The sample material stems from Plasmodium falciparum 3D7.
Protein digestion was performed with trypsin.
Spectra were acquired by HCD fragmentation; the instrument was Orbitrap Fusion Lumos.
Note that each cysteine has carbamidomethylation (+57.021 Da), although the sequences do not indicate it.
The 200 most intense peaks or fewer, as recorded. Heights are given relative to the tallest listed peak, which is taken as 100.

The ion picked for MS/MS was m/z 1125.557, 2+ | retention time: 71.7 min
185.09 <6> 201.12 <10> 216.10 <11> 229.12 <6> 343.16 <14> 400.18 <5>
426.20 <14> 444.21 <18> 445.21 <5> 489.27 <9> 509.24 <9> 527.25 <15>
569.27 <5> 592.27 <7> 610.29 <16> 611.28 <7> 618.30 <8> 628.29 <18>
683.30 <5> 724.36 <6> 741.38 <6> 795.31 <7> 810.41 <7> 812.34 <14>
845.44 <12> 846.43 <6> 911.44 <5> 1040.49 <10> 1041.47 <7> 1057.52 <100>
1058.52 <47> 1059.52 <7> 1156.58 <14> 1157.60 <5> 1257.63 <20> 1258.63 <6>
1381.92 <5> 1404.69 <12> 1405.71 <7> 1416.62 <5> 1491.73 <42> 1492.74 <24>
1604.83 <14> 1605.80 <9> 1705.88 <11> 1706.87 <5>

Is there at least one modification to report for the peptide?
Modifications to report: none.

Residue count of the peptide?
Residue count: 20.

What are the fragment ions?
489.27 -> y4 | 618.30 -> y5 | 845.44 -> y7 | 1057.52 -> y9 | 1156.58 -> y10 | 1257.63 -> y11 | 1404.69 -> y12 | 1491.73 -> y13 | 1604.83 -> y14 | 1705.88 -> y15 | 229.12 -> b2 | 343.16 -> b3 | 444.21 -> b4 | 846.43 -> b8 | 1040.49 -> y9-NH3 | 426.20 -> b4-H2O | 527.25 -> b5-H2O | 628.29 -> b6-H2O | 741.38 -> b7-H2O | 201.12 -> a2 | 216.10 -> internal-NT | 683.30 -> internal-PDNLEN | 445.21 -> b4 M+1 | 1058.52 -> y9 M+1 | 1059.52 -> y9 M+2 | 1258.63 -> y11 M+1 | 1492.74 -> y13 M+1

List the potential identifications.
DLNTTTISFTVPDNLENEVK, 0.99